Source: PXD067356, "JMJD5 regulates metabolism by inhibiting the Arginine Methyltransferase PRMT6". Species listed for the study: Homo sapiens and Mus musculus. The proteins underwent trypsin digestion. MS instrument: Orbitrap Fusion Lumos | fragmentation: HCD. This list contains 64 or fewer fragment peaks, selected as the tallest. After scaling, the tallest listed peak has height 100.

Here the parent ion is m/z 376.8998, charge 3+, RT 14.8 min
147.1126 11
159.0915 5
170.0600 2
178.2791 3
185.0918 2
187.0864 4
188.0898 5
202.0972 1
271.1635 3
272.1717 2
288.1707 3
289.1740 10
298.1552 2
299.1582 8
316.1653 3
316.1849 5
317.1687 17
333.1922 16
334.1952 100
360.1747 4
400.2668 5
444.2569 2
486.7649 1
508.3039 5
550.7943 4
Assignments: 147.1126 = y1; 400.2668 = y3; 508.3039 = y9²⁺
Match: LARLSSTPRK - fairly high, 90%
Error: +0.1 ppm | Bond coverage: 3 of 9 | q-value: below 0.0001 | Order not fixed by the main ion series: A2-T7, P8-R9